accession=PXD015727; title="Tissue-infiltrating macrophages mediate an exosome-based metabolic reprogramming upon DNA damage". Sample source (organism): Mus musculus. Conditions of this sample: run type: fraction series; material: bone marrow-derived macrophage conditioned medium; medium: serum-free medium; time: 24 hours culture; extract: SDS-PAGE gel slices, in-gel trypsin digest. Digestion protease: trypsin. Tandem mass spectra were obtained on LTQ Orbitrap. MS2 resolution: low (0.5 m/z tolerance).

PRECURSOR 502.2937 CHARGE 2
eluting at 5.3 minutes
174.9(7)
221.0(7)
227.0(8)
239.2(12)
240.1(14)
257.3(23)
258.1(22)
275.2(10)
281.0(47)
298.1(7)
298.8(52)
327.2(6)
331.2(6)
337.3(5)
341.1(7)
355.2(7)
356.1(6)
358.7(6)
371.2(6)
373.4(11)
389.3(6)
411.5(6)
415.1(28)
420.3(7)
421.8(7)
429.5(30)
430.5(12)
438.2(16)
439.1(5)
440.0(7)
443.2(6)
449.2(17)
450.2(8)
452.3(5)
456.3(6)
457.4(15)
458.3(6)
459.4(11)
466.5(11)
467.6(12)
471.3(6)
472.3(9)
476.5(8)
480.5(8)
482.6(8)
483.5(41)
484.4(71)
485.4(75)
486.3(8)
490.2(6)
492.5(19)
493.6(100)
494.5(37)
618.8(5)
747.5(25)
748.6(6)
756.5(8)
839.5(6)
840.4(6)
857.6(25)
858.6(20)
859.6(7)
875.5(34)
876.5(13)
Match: KQKEEITK
How sure: high, 95%
Lower-ranked matches: nothing close
Formula: C43H78N12O15
Backbone bonds with an ion: 5 of 7
From protein: Coiled-coil domain-containing protein 22 (Ccdc22, Q9JIG7)
Position in protein: 506-513
Organism: Mus musculus
Order not fixed by the main ion series: K3-E4, E5-I6
Peak identities:
490.2  y4
747.5  y6
875.5  y7
438.2  y7^2
257.3  b2
756.5  b6
857.6  b7
472.3  y4-H2O
239.2  b2-H2O
240.1  b2-NH3
839.5  b7-H2O
840.4  b7-NH3
429.5  b7^2 or y7-H2O^2
493.6  precursor-H2O^2
748.6  y6+i
876.5  y7+i